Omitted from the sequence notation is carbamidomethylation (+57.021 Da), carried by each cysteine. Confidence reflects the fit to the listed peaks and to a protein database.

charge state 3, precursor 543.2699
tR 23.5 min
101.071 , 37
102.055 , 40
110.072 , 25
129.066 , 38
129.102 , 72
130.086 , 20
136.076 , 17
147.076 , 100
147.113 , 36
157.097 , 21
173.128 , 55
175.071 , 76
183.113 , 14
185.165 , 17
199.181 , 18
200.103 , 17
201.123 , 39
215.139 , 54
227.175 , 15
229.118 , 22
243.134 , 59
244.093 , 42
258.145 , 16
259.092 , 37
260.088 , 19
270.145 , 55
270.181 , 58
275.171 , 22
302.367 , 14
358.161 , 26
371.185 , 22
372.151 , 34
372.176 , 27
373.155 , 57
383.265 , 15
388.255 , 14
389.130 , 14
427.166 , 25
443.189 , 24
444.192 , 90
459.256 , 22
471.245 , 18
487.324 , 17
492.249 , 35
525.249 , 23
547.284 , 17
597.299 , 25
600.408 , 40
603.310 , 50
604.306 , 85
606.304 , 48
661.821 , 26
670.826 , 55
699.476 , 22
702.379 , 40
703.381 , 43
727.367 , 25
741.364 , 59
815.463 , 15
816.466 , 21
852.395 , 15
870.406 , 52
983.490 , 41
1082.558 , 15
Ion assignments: 147.113 -> y1 +K; 275.171 -> y2 +Q; 547.284 -> y5 +SAN; 604.306 -> y6 +G; 741.364 -> y7 +H; 371.185 -> y7²⁺; 870.406 -> y8 +E; 983.490 -> y9 +I; 492.249 -> y9²⁺; 1082.558 -> y10 +V; 606.304 -> y11²⁺ +E; 670.826 -> y12²⁺ +E; 727.367 -> y13²⁺ +L; 175.071 -> b2 +SS; 129.102 -> y1-H2O; 130.086 -> y1-NH3; 258.145 -> y2-NH3; 852.395 -> y8-H2O; 597.299 -> y11-H2O²⁺; 661.821 -> y12-H2O²⁺; 270.145 -> b3-H2O; 147.076 -> a2; 358.161 -> int EEV; 372.176 -> int LEE; 471.245 -> int LEEV; 101.071 -> imm. Q; 102.055 -> imm. E; 110.072 -> imm. H
Interpretation: SSLEEVIEHGSANQK [99%]
Molecular formula: C67H110N20O27 | Calculated mass: 1626.7849 Da | Matched intensity: 49% | Backbone bonds with an ion: 11 of 14 | Measured neutral mass: 1626.788 Da
Probable second peptide in the scan: GVLLVGSPGTGK [z=2] - 157.097 -> b2; 270.181 -> b3; 383.265 -> b4; 459.256 -> y5; 603.310 -> y7; 702.379 -> y8; 815.463 -> y9

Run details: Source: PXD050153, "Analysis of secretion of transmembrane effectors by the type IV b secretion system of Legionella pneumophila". Organism of origin: Legionella pneumophila. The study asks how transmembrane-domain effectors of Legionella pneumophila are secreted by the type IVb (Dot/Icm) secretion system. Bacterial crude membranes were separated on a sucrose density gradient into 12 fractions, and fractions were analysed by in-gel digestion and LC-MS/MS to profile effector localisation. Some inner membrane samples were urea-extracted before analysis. enzyme=trypsin. The spectra come from Q Exactive, and fragmentation was by HCD.